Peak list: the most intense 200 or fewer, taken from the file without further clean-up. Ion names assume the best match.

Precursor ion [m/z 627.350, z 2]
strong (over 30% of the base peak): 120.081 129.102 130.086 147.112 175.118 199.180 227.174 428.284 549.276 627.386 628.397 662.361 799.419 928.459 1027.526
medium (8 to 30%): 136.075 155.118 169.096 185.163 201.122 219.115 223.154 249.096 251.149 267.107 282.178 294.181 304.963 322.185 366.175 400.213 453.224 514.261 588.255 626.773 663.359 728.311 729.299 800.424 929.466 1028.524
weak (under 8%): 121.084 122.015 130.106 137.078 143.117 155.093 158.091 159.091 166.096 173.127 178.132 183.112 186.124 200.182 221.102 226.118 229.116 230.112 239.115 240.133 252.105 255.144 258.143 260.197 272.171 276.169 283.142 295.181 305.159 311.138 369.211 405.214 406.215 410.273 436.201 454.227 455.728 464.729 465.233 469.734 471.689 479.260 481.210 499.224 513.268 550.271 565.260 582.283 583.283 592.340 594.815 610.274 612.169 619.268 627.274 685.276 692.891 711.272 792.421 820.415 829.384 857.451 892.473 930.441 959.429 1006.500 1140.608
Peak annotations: y1-NH3+ 158.091, imm(W) 159.091, y1+ 175.118, a2+ 199.180, a2+ 13C 200.182, b2+ 227.174, internal VEH 366.175, y6++ 400.213, y7-H2O++ 455.728, y7++ 464.729, y7++ 13C 465.233, internal IVEH 479.260, y8++ 514.261, y4+ 549.276, b5+ 592.340, y5+ 662.361, y5+ 13C 663.359, y6+ 799.419, y6+ 13C 800.424, y7+ 928.459, y7+ 13C 929.466, y8+ 1027.526, y8+ 13C 1028.524, y9+ 1140.608
Sequence: IIVEHISTWR (99%)
Modified residues: none | Calculated mass: 1252.6928 Da | Explained intensity: 38% | Bonds covered: 7 of 9 | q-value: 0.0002 | Protein match: COMM domain-containing protein 9 (Commd9, Q8K2Q0) | Protein positions: 101-110 | Taxon: Mus musculus | Precursor neutral mass: 1252.685 Da

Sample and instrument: Source organism: Mus musculus. The sample: material: male germ cells; fraction: fraction 4. Peptides were generated by digestion with trypsin. How were the spectra acquired? On Q Exactive HF, using HCD.